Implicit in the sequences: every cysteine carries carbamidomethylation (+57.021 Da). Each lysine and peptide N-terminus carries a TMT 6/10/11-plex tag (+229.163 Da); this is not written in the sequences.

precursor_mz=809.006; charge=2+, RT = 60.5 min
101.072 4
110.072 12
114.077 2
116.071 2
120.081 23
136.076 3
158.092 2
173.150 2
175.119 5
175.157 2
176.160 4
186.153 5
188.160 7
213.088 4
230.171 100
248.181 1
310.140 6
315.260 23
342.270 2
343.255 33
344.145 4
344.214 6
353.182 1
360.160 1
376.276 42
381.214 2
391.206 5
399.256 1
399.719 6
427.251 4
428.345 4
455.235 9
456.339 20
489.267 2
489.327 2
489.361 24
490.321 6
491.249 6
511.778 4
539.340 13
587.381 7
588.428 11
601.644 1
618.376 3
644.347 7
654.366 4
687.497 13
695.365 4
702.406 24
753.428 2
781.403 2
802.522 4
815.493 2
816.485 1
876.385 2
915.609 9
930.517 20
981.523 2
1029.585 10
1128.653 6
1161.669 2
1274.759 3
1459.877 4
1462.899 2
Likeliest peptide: ILMDLDVVLK, probability 0.99
Modifications: only the fixed ones
Elemental formula: C69[13C]8H135N13[15N]2O19S
Calculated mass: 1615.9988 Da
Bonds covered: 9 of 9
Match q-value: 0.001
From protein: Dual specificity mitogen-activated protein kinase kinase 7 (Map2k7, Q8CE90)
Protein positions: 179-188
Protein's organism: Mus musculus
Observed mass: 1615.997 Da
Residues whose order the peaks leave open: none
Identified fragments: tag ion = 230.17, y1 = 376.28, b1 = 343.26, b4 = 702.41, y2 = 489.36, a1 = 315.26, b2 = 456.34, b6 = 930.52, y4 = 687.50, y3 = 588.43, b7 = 1029.59, y6 = 915.61, b3 = 587.38, b8 = 1128.65, a2 = 428.35, int(DLD) = 344.15, y5 = 802.52, y9 = 1274.76, b5 = 815.49, y8 = 1161.67, int(LMD) = 360.16

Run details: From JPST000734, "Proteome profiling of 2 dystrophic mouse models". organism=Mus musculus. Conditions of this sample: strain: C57BL/6 background; material: tibialis anterior muscle; health: mixed: healthy and Duchenne muscular dystrophy models; time: 16 weeks of age; multiplexed genotypes: wild type, mdx, mdx52 (3 mice each); fraction: IEF fraction 32. Proteins were subjected to digestion with trypsin. Fragmentation was carried out by HCD, with Q Exactive as the instrument.